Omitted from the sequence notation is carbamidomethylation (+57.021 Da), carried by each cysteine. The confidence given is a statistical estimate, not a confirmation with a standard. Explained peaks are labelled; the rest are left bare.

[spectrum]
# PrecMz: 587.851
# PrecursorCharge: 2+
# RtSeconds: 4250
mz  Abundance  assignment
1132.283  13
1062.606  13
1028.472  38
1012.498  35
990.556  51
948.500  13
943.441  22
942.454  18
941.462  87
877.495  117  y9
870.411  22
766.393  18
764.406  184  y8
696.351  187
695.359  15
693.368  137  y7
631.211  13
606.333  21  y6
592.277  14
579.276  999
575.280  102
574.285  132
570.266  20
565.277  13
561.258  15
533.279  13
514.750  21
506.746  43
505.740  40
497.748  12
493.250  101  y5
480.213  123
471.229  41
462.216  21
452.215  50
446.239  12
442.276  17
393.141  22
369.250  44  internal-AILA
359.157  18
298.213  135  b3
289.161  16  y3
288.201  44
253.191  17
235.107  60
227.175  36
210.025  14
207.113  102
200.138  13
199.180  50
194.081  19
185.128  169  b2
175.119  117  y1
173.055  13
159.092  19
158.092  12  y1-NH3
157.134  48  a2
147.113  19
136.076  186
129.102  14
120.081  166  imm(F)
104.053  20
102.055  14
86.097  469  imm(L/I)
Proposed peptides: {"IAILASLGFGGR": "99%"}
Chemical formula: C54H91N15O14
Calculated mass: 1173.6870 Da
Cleavages seen: 8 of 11
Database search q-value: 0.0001
Organism: Synechocystis sp.

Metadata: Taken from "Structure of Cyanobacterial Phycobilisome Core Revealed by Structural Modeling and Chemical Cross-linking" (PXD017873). Sample: Synechocystis sp. PCC 6803 substr. GT-S. Recorded for this sample: treatment: BS3 chemical cross-linking. Proteolytic enzyme: trypsin. Instrument of acquisition: Q Exactive HF.